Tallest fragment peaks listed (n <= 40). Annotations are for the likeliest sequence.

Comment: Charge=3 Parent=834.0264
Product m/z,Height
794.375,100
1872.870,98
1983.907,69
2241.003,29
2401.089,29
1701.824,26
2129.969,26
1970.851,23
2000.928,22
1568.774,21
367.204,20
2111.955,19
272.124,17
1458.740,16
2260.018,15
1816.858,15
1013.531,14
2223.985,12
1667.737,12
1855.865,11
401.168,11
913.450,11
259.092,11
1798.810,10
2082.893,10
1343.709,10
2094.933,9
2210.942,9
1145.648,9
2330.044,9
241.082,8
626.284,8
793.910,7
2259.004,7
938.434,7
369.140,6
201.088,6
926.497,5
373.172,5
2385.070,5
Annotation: y(3) +GER[Label:13C(6)] 367.204 | y(6) +GSD 626.284 | y(8) +PA 794.375 | y(9) +K[Label:2H(4)] 926.497 | y(10) +S 1013.531 | y(11) +K[Label:2H(4)] 1145.648 | b(3) +AAE 272.124 | b(4) +E 401.168 | y(13)-H3PO4 1343.709 | y(14)-H3PO4 1458.740 | y(15)-NH3 1667.737 | y(15)-H3PO4^2 793.910 | y(16)-H3PO4 1701.824 | y(17)-H3PO4 1816.858 | y(19)-NH3 2082.893 | y(20)-H2O 2210.942 | y(21)-H3PO4 2260.018 | a(4) 373.172 | int(AE) 201.088 | int(EE-H2O) 241.082 | int(EE) 259.092
Candidate: AAEEQGDDQDS[Phospho]EK[Label:2H(4)]SK[Label:2H(4)]PAGSDGER[Label:13C(6)] (confidence 98%)
Mass error: -0.3 ppm
Share of listed intensity explained: 44%
Backbone bonds with an ion: 8 of 22
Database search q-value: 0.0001
Organism: Homo sapiens

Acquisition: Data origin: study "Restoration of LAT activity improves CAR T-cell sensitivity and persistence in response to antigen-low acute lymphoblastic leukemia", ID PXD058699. Species of origin: Homo sapiens. Cleavage enzyme: trypsin. Run on Q Exactive HF-X. The peak lists were processed by MaxQuant, which moves fragments of known charge to their 1+ m/z.